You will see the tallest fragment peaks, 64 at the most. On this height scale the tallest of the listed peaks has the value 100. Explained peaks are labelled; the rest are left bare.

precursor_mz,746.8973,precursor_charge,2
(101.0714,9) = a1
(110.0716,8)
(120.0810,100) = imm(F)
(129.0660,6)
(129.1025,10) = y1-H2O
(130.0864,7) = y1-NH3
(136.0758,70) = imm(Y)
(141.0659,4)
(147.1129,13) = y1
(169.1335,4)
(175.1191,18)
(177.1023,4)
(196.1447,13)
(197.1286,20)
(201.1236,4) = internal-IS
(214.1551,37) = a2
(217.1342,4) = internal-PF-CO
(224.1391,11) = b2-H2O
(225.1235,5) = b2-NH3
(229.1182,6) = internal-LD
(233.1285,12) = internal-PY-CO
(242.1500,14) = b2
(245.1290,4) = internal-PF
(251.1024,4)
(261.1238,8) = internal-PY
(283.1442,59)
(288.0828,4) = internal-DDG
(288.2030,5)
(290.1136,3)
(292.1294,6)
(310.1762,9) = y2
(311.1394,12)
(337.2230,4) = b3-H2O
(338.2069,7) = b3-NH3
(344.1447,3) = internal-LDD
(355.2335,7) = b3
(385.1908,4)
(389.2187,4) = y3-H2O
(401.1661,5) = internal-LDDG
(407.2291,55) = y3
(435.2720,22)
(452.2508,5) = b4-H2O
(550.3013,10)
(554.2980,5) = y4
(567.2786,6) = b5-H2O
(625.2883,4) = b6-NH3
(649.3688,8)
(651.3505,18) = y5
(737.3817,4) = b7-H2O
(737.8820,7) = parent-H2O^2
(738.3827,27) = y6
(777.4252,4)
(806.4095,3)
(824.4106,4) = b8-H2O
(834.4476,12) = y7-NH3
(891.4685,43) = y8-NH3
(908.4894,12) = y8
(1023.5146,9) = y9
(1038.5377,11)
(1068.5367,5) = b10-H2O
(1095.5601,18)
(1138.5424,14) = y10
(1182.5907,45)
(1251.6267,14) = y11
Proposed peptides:
* QLLDDGISPFPYK - probable, 90%
Formula: C70H105N15O21; Calculated monoisotopic mass: 1491.7609 Da; Explained intensity: 67%; Cleavages seen: 10 of 12; Species: Drosophila melanogaster; Measured neutral mass: 1491.780 Da; Order taken from the database: Q1-L2, G6-I7
Likely interfering peptide: FYSGFGGQVDFIR/2 at m/z 746.86, with y1 175.12, y2 288.20, b2 311.14, y3 435.27, y4 550.30, y5 649.37, y6 777.43, y9 1038.54, y10 1095.56, y11 1182.59

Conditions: The sample originates from Drosophila melanogaster. The study asks how piRNA precursors from dual-strand clusters in Drosophila ovaries are exported from the nucleus, and identifies Bootlegger and Nxf3 as required factors. Nxf3 was immunoprecipitated from wild-type ovaries and its co-purifying proteins were identified by mass spectrometry. Ovaries from about 100 w1118 flies lysed in RIPA buffer, Nxf3 immunoprecipitated with an antibody on protein A/G magnetic beads, trypsin-digested on beads, analysed on a Q Exactive HF and searched with SequestHT in Proteome Discoverer 2.2. Conditions of this sample: strain: w1118; material: ovary; genotype: wild type (control); time: 3-5 days old; treatment: Nxf3 immunoprecipitation; extract: anti-Nxf3 immunoprecipitate, on-bead trypsin digest. Proteins were digested with trypsin. Instrument: Q Exactive HF (fragmentation by HCD).